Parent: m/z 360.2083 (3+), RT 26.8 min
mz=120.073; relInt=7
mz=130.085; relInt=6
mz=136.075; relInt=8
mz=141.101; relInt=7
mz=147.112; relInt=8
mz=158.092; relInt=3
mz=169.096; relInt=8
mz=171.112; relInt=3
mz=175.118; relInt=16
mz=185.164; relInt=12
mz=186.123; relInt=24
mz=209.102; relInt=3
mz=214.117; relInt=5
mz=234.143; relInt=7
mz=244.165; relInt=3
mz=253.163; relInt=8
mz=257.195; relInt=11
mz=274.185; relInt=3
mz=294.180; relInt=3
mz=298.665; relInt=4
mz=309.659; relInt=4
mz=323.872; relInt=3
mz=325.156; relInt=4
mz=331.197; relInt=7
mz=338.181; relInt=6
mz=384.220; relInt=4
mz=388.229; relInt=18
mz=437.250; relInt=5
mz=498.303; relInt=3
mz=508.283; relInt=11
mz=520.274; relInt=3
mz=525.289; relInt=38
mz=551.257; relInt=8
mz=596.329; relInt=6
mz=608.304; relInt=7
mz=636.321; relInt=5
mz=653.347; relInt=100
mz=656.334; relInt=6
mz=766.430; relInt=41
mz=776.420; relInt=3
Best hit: NVVLGAHNVR (confident)
Modifications: none
Chemical formula: C46H79N17O13
Intensity explained: 62%
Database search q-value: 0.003
Protein match: Myeloblastin (PRTN3, P24158)
Location: 82-91
Measured neutral mass: 1077.603 Da
Cleavage: one end was not made by the enzyme
Fragment matches: 175.118 [y1], 274.185 [y2], 388.229 [y3], 525.289 [y4], 596.329 [y5], 298.665 [y5²⁺], 653.347 [y6], 766.430 [y7], 214.117 [b2], 158.092 [y1-NH3], 636.321 [y6-NH3], 186.123 [a2], 171.112 [internal-LG], 209.102 [internal-AH]

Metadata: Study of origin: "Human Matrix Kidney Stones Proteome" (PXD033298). Species: Homo sapiens. Stones ground on dry ice, extracted in guanidine HCl/EDTA, FASP with trypsin digestion, C18 and SDB-RPS StageTip cleanup; nanoLC-MS/MS on Orbitrap Fusion, EasySpray C18, positive mode DDA top 20 HCD. Sample conditions: material: kidney matrix stone; clinical group: nephrolithiasis; extract: guanidine HCl/EDTA protein extract, tryptic digest. Peptides were produced with trypsin as the protease. Mass spectrometer used: Orbitrap Fusion.